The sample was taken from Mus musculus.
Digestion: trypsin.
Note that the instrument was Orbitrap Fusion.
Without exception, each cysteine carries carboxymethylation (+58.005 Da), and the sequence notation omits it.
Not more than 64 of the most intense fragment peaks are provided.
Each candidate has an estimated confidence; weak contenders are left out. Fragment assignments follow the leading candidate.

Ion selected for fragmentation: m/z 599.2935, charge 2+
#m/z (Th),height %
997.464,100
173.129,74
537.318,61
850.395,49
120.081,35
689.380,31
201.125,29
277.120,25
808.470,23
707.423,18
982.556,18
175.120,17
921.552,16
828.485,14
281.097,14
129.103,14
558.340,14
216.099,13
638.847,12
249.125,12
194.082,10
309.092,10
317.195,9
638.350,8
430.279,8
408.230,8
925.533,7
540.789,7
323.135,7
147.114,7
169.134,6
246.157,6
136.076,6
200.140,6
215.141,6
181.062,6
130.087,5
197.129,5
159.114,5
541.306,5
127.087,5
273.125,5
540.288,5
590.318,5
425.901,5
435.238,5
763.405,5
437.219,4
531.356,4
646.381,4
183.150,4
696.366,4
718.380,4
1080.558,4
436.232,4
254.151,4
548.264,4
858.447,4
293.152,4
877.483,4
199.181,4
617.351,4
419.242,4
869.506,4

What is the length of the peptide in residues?
10 residues long.

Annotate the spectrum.
imm F at 120.081 | a2 at 173.129 | y1 at 175.120 | b2 at 201.125 | y2 at 246.157 | internal FC-CO at 281.097 | internal FC at 309.092 | y3 at 317.195 | y4 at 430.279 | y5-NH3 at 541.306 | y5 at 558.340 | y6 at 689.380 | y7 at 850.395 | y8 at 997.464

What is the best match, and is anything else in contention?
TVFCMQLAAR (confidence 0.99)

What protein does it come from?
RNA-binding protein 39 (Rbm39, Q8VH51), residues 154 to 163.

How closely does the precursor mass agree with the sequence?
Referenced to the computed m/z of 599.2914, the error is +3.5 ppm.